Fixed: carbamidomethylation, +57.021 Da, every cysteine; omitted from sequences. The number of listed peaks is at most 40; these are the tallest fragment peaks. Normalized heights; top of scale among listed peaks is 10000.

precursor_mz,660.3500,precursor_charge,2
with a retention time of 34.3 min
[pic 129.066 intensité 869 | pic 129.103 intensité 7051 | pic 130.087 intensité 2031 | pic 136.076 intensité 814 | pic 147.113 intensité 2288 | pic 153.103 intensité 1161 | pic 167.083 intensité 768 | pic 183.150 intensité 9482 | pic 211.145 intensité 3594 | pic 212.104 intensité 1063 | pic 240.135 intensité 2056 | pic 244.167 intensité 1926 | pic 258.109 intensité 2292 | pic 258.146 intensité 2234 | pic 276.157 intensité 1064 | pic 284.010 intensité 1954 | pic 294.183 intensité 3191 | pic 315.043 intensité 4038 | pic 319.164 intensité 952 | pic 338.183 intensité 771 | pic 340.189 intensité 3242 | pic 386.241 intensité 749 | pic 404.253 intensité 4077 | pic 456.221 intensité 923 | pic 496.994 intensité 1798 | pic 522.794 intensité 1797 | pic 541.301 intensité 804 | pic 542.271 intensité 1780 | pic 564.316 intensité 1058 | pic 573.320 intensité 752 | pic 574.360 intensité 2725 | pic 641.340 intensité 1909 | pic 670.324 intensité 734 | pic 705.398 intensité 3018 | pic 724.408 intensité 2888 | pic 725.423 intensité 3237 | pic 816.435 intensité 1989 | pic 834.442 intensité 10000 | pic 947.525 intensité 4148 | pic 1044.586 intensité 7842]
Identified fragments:
129.103 y1-H2O
130.087 y1-NH3
147.113 y1
183.150 int. PI-CO
211.145 int. PI
258.109 b3-H2O
258.146 y2-H2O
276.157 y2
340.189 int. PIE
386.241 y3-H2O
404.253 y3
522.794 y9++
542.271 int. PIEMA
564.316 y10-H2O++
573.320 y10++
574.360 y5
641.340 int. PIEMAV
705.398 y6
816.435 y7-H2O
834.442 y7
947.525 y8
1044.586 y9
Sequence: SSTPIEMAVKEK
Estimated probability: 99%
Precursor error: +3.9 ppm; Share of listed intensity explained: 71%; Protein: CTP synthase 2 (CTPS2, Q9NRF8); Position in protein: 218-229; Protein's organism: Homo sapiens; Neutral mass: 1318.685 Da; Order not shown by the fragments: A8-V9

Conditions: Sample source (organism): Homo sapiens. Digested with trypsin. Ion dissociation was performed by HCD.